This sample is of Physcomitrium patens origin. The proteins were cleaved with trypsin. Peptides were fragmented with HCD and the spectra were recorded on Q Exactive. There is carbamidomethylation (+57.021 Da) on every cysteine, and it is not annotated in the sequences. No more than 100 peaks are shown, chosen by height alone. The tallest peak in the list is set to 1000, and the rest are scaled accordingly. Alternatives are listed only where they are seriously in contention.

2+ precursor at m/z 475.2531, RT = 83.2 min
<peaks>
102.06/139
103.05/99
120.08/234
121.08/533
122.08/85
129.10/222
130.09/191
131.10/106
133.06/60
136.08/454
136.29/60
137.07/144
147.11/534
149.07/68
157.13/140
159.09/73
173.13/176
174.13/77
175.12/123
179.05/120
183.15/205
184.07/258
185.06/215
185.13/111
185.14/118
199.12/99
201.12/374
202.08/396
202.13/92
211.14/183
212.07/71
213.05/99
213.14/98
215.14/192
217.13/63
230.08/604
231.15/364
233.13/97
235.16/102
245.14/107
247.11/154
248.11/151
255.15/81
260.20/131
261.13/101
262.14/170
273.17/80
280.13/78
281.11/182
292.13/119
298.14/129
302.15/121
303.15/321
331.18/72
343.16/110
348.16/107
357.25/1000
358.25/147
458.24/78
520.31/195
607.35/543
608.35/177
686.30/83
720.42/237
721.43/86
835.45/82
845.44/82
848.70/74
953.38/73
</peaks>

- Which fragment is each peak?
  147.11,y1 +K
260.20,y2 +I
357.25,y3 +P
520.31,y4 +Y
607.35,y5 +S
720.42,y6 +I
835.45,y7 +D
230.08,b2 +ND
343.16,b3 +I
129.10,y1-H2O
130.09,y1-NH3
212.07,b2-H2O
213.05,b2-NH3
202.08,a2
348.16,int. SYP
136.08,imm. Y
358.25,y3 13C
608.35,y5 13C
721.43,y6 13C

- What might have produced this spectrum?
  1. NDISYPIK (0.99)

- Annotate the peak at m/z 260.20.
  The m/z 260.20 peak is y2, meaning the last 2 residues (IK), charge 1+.

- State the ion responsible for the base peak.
  m/z 357.25 corresponds to y3, i.e. the last 3 residues (PIK), charge 1+.

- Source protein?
  Alpha-1,4 glucan phosphorylase (LOC112283391, A9TAP8), residues 273 to 280.